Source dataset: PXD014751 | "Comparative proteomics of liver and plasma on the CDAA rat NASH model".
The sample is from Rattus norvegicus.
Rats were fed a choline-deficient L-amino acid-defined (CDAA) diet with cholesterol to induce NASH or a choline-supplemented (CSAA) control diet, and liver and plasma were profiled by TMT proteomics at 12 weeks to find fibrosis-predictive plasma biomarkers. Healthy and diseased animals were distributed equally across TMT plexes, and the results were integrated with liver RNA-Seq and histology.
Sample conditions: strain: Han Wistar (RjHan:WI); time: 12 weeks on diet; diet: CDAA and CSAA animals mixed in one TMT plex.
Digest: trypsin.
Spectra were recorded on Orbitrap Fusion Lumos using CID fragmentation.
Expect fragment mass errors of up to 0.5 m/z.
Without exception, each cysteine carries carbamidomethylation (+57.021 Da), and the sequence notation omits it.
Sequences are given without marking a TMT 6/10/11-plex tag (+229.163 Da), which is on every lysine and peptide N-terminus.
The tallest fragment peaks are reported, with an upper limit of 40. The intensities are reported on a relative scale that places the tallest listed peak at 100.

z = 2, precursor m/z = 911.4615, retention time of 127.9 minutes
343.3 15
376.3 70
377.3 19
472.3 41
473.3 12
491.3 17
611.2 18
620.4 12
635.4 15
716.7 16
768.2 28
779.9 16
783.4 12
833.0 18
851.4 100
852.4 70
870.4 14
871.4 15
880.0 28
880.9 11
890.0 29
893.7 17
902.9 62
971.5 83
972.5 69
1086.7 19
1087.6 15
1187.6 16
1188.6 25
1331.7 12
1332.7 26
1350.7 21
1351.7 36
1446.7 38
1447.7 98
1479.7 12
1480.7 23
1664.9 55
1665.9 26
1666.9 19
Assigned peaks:
851.4 b5
971.5 y6
376.3 y1
852.4 b5 M+1
902.9 precursor-H2O 2+
472.3 b2
1446.7 b10
1350.7 y9
1086.7 y7
377.3 y1 M+1
491.3 y2
1187.6 y8
635.4 b3
343.3 b1
1087.6 y7 M+1
870.4 y5
620.4 y3
783.4 y4
1331.7 b9
1479.7 y10
Matches:
1. LEYTDTSYEDK, 0.99
Modified residues: only the fixed ones; Chemical formula: C75[13C]8H126N14[15N]2O29; Precursor error: -0.1 ppm; Matched intensity: 53%; Bonds covered: 10 of 10; Measured neutral mass: 1820.908 Da; Termini: one end was not made by the enzyme; Residues whose order the peaks leave open: none